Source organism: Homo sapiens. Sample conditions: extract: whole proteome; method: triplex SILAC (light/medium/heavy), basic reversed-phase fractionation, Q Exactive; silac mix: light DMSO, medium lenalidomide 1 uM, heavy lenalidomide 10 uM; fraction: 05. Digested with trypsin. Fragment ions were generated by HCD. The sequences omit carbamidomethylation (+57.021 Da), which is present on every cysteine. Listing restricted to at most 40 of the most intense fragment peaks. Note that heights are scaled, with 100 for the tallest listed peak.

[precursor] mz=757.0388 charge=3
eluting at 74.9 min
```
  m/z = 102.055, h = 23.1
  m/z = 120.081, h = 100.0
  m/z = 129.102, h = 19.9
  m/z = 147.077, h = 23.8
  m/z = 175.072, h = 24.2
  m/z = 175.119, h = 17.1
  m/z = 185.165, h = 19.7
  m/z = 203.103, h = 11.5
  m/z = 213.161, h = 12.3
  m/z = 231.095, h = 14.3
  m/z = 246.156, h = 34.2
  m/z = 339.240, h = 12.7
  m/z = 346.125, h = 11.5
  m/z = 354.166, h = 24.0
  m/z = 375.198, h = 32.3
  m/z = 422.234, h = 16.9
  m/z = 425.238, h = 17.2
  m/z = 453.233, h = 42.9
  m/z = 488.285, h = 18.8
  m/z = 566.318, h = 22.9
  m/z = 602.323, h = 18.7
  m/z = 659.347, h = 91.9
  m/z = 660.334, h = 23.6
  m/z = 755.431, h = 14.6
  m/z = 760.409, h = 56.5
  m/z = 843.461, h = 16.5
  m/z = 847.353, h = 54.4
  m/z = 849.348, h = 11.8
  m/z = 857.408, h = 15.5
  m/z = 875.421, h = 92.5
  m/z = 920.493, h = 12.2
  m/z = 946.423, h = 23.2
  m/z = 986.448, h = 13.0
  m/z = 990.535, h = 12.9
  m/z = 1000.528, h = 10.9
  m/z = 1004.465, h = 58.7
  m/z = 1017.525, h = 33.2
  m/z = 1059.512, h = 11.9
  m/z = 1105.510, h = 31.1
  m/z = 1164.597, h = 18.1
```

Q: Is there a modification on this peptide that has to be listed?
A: No, none.

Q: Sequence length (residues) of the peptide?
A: Residues: 20.

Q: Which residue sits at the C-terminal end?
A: Arginine (R)

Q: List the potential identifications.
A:
  SSPLKLEFDFTEDTGNIEAR (confidence 0.99)

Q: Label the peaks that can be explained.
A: 120.081 is imm F; 875.421 is y8; 659.347 is y6; 1004.465 is y9; 246.156 is y2; 1017.525 is b9; 375.198 is y3; 1105.510 is y10; 175.072 is b2; 147.077 is a2; 102.055 is imm E; 488.285 is y4; 602.323 is y5; 1164.597 is b10; 175.119 is y1; 857.408 is y8-H2O; 755.431 is b7; 231.095 is internal TE; 986.448 is y9-H2O; 339.240 is internal PLK; 346.125 is internal TED; 203.103 is internal TE-CO

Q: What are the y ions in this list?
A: y1, y2, y3, y4, y5, y6, y8, y9 and y10.

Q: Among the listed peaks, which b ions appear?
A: b2, b7, b9 and b10.

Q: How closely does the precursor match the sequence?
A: Against the calculated m/z of 757.0376, the error is +1.6 ppm.

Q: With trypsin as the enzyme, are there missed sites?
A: Missed cleavages: 1; C-terminal to K5.